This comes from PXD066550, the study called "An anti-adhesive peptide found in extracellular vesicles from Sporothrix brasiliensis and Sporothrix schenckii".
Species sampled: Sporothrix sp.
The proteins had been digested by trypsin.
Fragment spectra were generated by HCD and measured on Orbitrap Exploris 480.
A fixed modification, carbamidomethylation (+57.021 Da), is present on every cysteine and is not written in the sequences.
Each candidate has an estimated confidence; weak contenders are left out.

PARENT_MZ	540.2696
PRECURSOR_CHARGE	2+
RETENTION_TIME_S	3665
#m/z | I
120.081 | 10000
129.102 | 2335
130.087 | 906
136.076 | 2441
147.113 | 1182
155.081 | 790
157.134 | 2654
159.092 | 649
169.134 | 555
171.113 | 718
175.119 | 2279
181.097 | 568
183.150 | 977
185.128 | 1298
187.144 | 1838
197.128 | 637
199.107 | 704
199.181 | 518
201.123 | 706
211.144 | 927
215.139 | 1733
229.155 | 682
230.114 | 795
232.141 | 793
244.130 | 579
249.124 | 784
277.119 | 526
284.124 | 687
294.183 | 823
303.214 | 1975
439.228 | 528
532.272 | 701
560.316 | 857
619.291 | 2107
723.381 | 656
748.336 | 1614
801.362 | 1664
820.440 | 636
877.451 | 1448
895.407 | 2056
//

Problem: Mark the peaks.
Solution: 175.119 y1; 619.291 y5; 748.336 y6; 895.407 y7; 185.128 b2; 157.134 a2; 249.124 FE-CO internal; 277.119 FE internal; 120.081 immonium F; 159.092 immonium W

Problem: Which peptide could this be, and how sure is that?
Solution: ALFESGNWR, probability 99%